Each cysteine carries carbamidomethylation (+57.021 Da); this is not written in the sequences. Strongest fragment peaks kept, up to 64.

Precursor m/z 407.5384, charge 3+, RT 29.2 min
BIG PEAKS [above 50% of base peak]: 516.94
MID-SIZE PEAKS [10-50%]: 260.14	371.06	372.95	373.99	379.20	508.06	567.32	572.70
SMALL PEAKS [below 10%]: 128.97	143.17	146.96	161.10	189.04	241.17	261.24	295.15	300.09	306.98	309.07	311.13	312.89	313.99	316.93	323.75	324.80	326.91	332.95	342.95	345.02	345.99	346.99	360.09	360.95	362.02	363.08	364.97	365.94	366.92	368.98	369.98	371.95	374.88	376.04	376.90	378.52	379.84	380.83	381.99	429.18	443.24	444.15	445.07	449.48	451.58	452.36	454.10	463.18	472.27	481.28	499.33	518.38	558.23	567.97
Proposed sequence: STEEQKEEIK 0.99
Formula: C50H85N13O22; Monoisotopic mass: 1219.5932 Da; Precursor error: +0.1 ppm; Bond coverage: 4 of 9; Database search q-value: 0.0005; Protein: La protein homolog (sla1, P87058); Residues: 2-11; Precursor neutral mass: 1219.593 Da
Fragment ions: {"260.14": "y2", "518.38": "y4", "516.94": "y8++", "567.32": "y9++", "189.04": "b2", "472.27": "b8-H2O++", "378.52": "y9+++ or y6-H2O++"}

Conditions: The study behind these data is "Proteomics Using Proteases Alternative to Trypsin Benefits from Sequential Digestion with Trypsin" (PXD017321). This sample is of Schizosaccharomyces pombe OY26 origin. Sample details: strain: oy26; material: whole cell lysate; extract: in-gel digest with AspN. For digestion, Asp-N was used. Instrument: LTQ Orbitrap Elite (fragmentation by CID). The fragment scans are low resolution (about ±0.5 m/z).